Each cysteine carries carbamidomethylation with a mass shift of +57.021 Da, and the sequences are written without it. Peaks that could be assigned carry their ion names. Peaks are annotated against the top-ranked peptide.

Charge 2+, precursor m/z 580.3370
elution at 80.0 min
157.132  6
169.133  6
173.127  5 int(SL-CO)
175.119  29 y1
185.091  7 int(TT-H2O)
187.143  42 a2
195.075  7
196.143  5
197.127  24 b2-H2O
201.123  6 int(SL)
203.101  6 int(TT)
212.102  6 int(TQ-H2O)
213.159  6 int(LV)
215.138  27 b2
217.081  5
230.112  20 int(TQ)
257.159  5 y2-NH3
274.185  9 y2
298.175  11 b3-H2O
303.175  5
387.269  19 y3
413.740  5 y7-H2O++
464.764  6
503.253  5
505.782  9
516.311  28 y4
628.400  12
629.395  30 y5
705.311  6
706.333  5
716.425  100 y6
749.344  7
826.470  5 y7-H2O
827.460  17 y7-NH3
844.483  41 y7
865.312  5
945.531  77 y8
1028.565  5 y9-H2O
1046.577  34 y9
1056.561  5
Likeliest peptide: ITTQSLELVR - 99%
Theoretical neutral mass: 1158.6608 Da | Share of listed intensity explained: 86% | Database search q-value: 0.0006 | Residues the ladder does not order: none

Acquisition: Protease: trypsin. The measurements were made on Q Exactive.